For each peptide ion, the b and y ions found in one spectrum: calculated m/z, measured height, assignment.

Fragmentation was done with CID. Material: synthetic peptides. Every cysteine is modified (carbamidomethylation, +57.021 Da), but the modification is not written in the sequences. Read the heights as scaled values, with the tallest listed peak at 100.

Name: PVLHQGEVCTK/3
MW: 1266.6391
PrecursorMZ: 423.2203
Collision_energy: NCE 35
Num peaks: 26
147.113 9 y(1)
197.128 16 b(2)
224.139 12 b(4) 2+
248.160 7 y(2)
254.133 2 y(4) 2+
288.169 46 b(5) 2+
310.213 5 b(3)
316.679 11 b(6) 2+
347.165 2 y(6) 2+
381.201 26 b(7) 2+
408.191 32 y(3)
411.195 44 y(7) 2+
430.735 2 b(8) 2+
447.271 37 b(4)
479.724 16 y(8) 2+
507.260 23 y(4)
510.750 5 b(9) 2+
536.266 100 y(9) 2+
561.274 4 b(10) 2+
575.330 5 b(5)
585.800 81 y(10) 2+
632.352 30 b(6)
636.302 12 y(5)
693.324 46 y(6)
821.382 12 y(7)
860.462 2 b(8)

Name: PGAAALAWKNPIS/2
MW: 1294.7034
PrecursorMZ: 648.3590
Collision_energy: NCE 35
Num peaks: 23
226.119 7 b(3)
297.156 11 b(4)
316.187 12 y(3)
368.193 21 b(5)
430.230 12 y(4)
481.277 45 b(6)
490.769 7 b(10) 2+
500.285 5 y(9) 2+
535.803 4 y(10) 2+
539.296 45 b(11) 2+
552.314 55 b(7)
558.325 29 y(5)
571.322 2 y(11) 2+
595.838 100 b(12) 2+
599.833 4 y(12) 2+
738.393 45 b(8)
744.404 43 y(6)
815.441 45 y(7)
866.488 20 b(9)
928.525 20 y(8)
980.531 30 b(10)
999.562 9 y(9)
1070.599 4 y(10)

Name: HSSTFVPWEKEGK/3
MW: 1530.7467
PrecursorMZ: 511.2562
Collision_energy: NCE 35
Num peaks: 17
204.134 6 y(2)
225.098 2 b(2)
330.161 1 b(6) 2+
378.687 2 b(7) 2+
413.178 3 b(4)
437.227 100 y(7) 2+
461.272 2 y(4)
486.761 3 y(8) 2+
560.246 25 b(5)
590.314 6 y(5)
654.335 6 y(11) 2+
659.315 35 b(6)
664.817 19 b(11) 2+
693.328 2 b(12) 2+
697.851 5 y(12) 2+
776.394 7 y(6)
873.446 31 y(7)

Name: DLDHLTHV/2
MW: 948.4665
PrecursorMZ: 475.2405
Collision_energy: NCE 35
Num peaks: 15
229.118 10 b(2)
255.145 14 y(2)
303.672 20 y(5) 2+
344.145 12 b(3)
356.193 15 y(3)
361.185 29 y(6) 2+
416.701 100 b(7) 2+
417.727 31 y(7) 2+
469.277 9 y(4)
481.204 4 b(4)
594.288 11 b(5)
606.336 18 y(5)
695.336 14 b(6)
721.363 26 y(6)
832.395 11 b(7)

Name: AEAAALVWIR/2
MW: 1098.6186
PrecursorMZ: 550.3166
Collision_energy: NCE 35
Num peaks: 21
175.119 7 y(1)
201.087 15 b(2)
272.124 21 b(3)
288.203 29 y(2)
343.161 16 b(4)
343.721 6 y(5) 2+
379.240 3 y(6) 2+
414.198 24 b(5)
414.758 9 y(7) 2+
450.277 10 y(8) 2+
474.282 100 y(3)
514.798 28 y(9) 2+
527.282 88 b(6)
573.351 68 y(4)
626.351 60 b(7)
686.435 57 y(5)
757.472 54 y(6)
812.430 29 b(8)
828.509 18 y(7)
899.546 37 y(8)
925.514 26 b(9)

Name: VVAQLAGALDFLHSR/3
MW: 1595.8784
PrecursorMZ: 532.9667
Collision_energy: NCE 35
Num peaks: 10
199.144 75 b(2)
200.109 12 y(3) 2+
508.270 50 y(9) 2+
511.324 38 b(5)
512.294 25 y(4)
543.788 100 y(10) 2+
582.361 12 b(6)
600.330 50 y(11) 2+
664.359 75 y(12) 2+
749.412 62 y(14) 2+

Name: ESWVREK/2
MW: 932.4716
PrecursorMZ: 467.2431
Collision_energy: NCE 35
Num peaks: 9
147.113 17 y(1)
359.206 67 y(5) 2+
394.190 17 b(6) 2+
403.161 100 b(3)
432.257 83 y(3)
531.325 67 y(4)
717.404 67 y(5)
787.373 83 b(6)
804.436 17 y(6)